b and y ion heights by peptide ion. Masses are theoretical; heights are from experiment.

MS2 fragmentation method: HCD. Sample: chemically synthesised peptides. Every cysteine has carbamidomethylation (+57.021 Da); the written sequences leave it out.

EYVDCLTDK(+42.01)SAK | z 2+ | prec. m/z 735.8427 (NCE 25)
- m/z: 1079.504 height: 100 id: y9
- m/z: 691.362 height: 74 id: y6
- m/z: 293.113 height: 54 id: b2
- m/z: 1178.572 height: 42 id: y10
- m/z: 804.446 height: 41 id: y7
- m/z: 964.477 height: 36 id: y8
- m/z: 589.790 height: 28 id: y10++
- m/z: 590.314 height: 27 id: y5
- m/z: 305.182 height: 16 id: y3
- m/z: 671.321 height: 14 id: y11++
- m/z: 540.255 height: 13 id: y9++
- m/z: 482.742 height: 12 id: y8++
- m/z: 475.287 height: 11 id: y4
- m/z: 392.182 height: 10 id: b3
- m/z: 218.150 height: 7 id: y2
- m/z: 507.209 height: 6 id: b4
- m/z: 147.113 height: 5 id: y1
- m/z: 667.239 height: 4 id: b5
- m/z: 780.323 height: 4 id: b6
- m/z: 881.371 height: 2 id: b7
- m/z: 1166.503 height: 2 id: b9
- m/z: 996.398 height: 1 id: b8

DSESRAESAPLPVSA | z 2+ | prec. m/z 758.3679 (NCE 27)
- m/z: 1143.528 height: 100 id: b11
- m/z: 373.208 height: 74 id: y4
- m/z: 933.391 height: 34 id: b9
- m/z: 620.794 height: 27 id: b12++
- m/z: 583.345 height: 13 id: y6
- m/z: 177.087 height: 11 id: y2
- m/z: 515.725 height: 11 id: b10++
- m/z: 572.267 height: 7 id: b11++
- m/z: 670.328 height: 7 id: b13++
- m/z: 467.199 height: 5 id: b9++
- m/z: 775.322 height: 5 id: b7
- m/z: 1339.649 height: 5 id: b13
- m/z: 862.354 height: 4 id: b8
- m/z: 713.844 height: 3 id: b14++
- m/z: 1030.444 height: 3 id: b10
- m/z: 276.155 height: 2 id: y3
- m/z: 486.292 height: 2 id: y5
- m/z: 575.242 height: 2 id: b5
- m/z: 654.382 height: 2 id: y7

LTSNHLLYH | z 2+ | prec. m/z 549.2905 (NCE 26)
- m/z: 156.077 height: 100 id: y1
- m/z: 492.749 height: 76 id: y8++
- m/z: 442.225 height: 55 id: y7++
- m/z: 883.442 height: 50 id: y7
- m/z: 942.504 height: 44 id: b8
- m/z: 319.140 height: 35 id: y2
- m/z: 779.441 height: 26 id: b7
- m/z: 215.139 height: 23 id: b2
- m/z: 666.357 height: 22 id: b6
- m/z: 545.308 height: 19 id: y4
- m/z: 432.224 height: 17 id: y3
- m/z: 553.273 height: 14 id: b5
- m/z: 682.367 height: 14 id: y5
- m/z: 984.490 height: 14 id: y8
- m/z: 796.410 height: 8 id: y6
- m/z: 398.709 height: 6 id: y6++
- m/z: 341.687 height: 4 id: y5++
- m/z: 416.214 height: 3 id: b4

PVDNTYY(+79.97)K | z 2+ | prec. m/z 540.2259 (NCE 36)
- m/z: 390.142 height: 100 id: y2
- m/z: 883.323 height: 51 id: y6
- m/z: 553.206 height: 41 id: y3
- m/z: 982.392 height: 26 id: y7
- m/z: 654.253 height: 25 id: y4
- m/z: 197.128 height: 23 id: b2
- m/z: 768.296 height: 19 id: y5
- m/z: 312.155 height: 16 id: b3
- m/z: 147.113 height: 12 id: y1
- m/z: 426.198 height: 5 id: b4
- m/z: 527.246 height: 3 id: b5

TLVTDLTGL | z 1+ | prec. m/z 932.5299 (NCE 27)
- m/z: 643.366 height: 100 id: b6
- m/z: 744.414 height: 96 id: b7
- m/z: 801.435 height: 61 id: b8
- m/z: 619.330 height: 56 id: y6
- m/z: 530.282 height: 55 id: b5
- m/z: 718.398 height: 32 id: y7
- m/z: 215.139 height: 25 id: b2
- m/z: 314.207 height: 23 id: b3
- m/z: 518.282 height: 15 id: y5
- m/z: 290.171 height: 13 id: y3
- m/z: 132.102 height: 7 id: y1

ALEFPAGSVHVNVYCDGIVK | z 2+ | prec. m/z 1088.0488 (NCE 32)
- m/z: 314.171 height: 100 id: b3
- m/z: 185.128 height: 92 id: b2
- m/z: 857.933 height: 87 id: y16++
- m/z: 1714.858 height: 51 id: y16
- m/z: 1067.519 height: 43 id: y9
- m/z: 1303.646 height: 43 id: y11
- m/z: 416.287 height: 42 id: y4
- m/z: 246.181 height: 37 id: y2
- m/z: 931.467 height: 32 id: y17++
- m/z: 1166.587 height: 27 id: y10
- m/z: 854.408 height: 26 id: y7
- m/z: 147.113 height: 21 id: y1
- m/z: 1009.510 height: 16 id: b10
- m/z: 1617.805 height: 16 id: y15
- m/z: 691.344 height: 14 id: y6
- m/z: 1546.768 height: 13 id: y14
- m/z: 1108.579 height: 12 id: b11
- m/z: 461.239 height: 11 id: b4
- m/z: 531.314 height: 11 id: y5
- m/z: 1402.715 height: 11 id: y12
- m/z: 652.327 height: 10 id: y11++
- m/z: 1321.690 height: 10 id: b13
- m/z: 953.476 height: 9 id: y8
- m/z: 1222.621 height: 9 id: b12
- m/z: 773.888 height: 8 id: y14++
- m/z: 995.988 height: 8 id: y18++
- m/z: 1489.747 height: 6 id: y13
- m/z: 773.383 height: 5 id: b8
- m/z: 809.406 height: 5 id: y15++
- m/z: 1484.753 height: 5 id: b14
- m/z: 1759.811 height: 5 id: b16
- m/z: 359.265 height: 4 id: y3
- m/z: 558.292 height: 4 id: b5
- m/z: 629.329 height: 4 id: b6
- m/z: 686.351 height: 4 id: b7
- m/z: 745.377 height: 4 id: y13++
- m/z: 908.920 height: 4 id: b17++
- m/z: 1816.832 height: 4 id: b17
- m/z: 1861.927 height: 4 id: y17
- m/z: 872.451 height: 3 id: b9
- m/z: 661.349 height: 2 id: b13++
- m/z: 1052.530 height: 2 id: y19++
- m/z: 1929.916 height: 2 id: b18

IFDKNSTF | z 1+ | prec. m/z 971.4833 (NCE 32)
- m/z: 618.325 height: 100 id: b5
- m/z: 376.187 height: 47 id: b3
- m/z: 596.304 height: 38 id: y5
- m/z: 705.357 height: 34 id: b6
- m/z: 261.160 height: 27 id: b2
- m/z: 806.404 height: 25 id: b7
- m/z: 504.282 height: 24 id: b4
- m/z: 711.331 height: 24 id: y6
- m/z: 858.399 height: 8 id: y7

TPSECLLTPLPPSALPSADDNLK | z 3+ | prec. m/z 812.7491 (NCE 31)
- m/z: 662.841 height: 100 id: y13++
- m/z: 859.416 height: 71 id: y8
- m/z: 1227.622 height: 28 id: y12
- m/z: 430.211 height: 14 id: y8++
- m/z: 147.113 height: 10 id: y1
- m/z: 762.363 height: 10 id: y7
- m/z: 972.500 height: 10 id: y9
- m/z: 1112.566 height: 10 id: b10
- m/z: 1130.569 height: 10 id: y11
- m/z: 1324.674 height: 10 id: y13
- m/z: 688.297 height: 9 id: b6
- m/z: 614.314 height: 8 id: y12++
- m/z: 199.108 height: 7 id: b2
- m/z: 374.240 height: 7 id: y3
- m/z: 489.267 height: 7 id: y4
- m/z: 260.197 height: 6 id: y2
- m/z: 1043.537 height: 6 id: y10
- m/z: 675.331 height: 5 id: y6
- m/z: 801.381 height: 4 id: b7
- m/z: 999.482 height: 3 id: b9

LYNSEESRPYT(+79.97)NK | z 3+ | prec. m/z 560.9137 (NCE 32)
- m/z: 277.155 height: 100 id: b2
- m/z: 147.113 height: 93 id: y1
- m/z: 702.793 height: 67 id: y11++
- m/z: 261.156 height: 54 id: y2
- m/z: 784.325 height: 39 id: y12++
- m/z: 702.286 height: 17 id: y5

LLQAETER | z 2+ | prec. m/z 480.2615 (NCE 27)
- m/z: 733.348 height: 100 id: y6
- m/z: 605.289 height: 63 id: y5
- m/z: 227.175 height: 31 id: b2
- m/z: 367.177 height: 17 id: y6++
- m/z: 534.252 height: 16 id: y4
- m/z: 405.209 height: 13 id: y3
- m/z: 355.234 height: 11 id: b3
- m/z: 423.719 height: 11 id: y7++
- m/z: 846.432 height: 11 id: y7
- m/z: 175.119 height: 5 id: y1
- m/z: 304.162 height: 4 id: y2
- m/z: 426.271 height: 2 id: b4
- m/z: 267.630 height: 1 id: y4++

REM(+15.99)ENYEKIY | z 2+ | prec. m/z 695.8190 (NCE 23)
- m/z: 605.282 height: 100 id: b9++
- m/z: 968.378 height: 31 id: b7
- m/z: 1096.473 height: 15 id: b8
- m/z: 295.165 height: 7 id: y2
- m/z: 548.740 height: 7 id: b8++
- m/z: 839.335 height: 7 id: b6
- m/z: 423.260 height: 4 id: y3
- m/z: 676.272 height: 3 id: b5
- m/z: 562.229 height: 2 id: b4
- m/z: 484.693 height: 1 id: b7++

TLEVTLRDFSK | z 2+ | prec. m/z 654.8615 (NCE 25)
- m/z: 1094.584 height: 100 id: y9
- m/z: 547.796 height: 88 id: y9++
- m/z: 866.473 height: 72 id: y7
- m/z: 215.139 height: 66 id: b2
- m/z: 381.213 height: 58 id: y3
- m/z: 928.510 height: 58 id: b8
- m/z: 965.541 height: 57 id: y8
- m/z: 344.182 height: 50 id: b3
- m/z: 1162.610 height: 37 id: b10
- m/z: 1075.578 height: 31 id: b9
- m/z: 234.145 height: 25 id: y2
- m/z: 765.425 height: 24 id: y6
- m/z: 147.113 height: 22 id: y1
- m/z: 604.338 height: 20 id: y10++
- m/z: 483.274 height: 19 id: y8++
- m/z: 443.250 height: 16 id: b4
- m/z: 652.341 height: 12 id: y5
- m/z: 496.240 height: 6 id: y4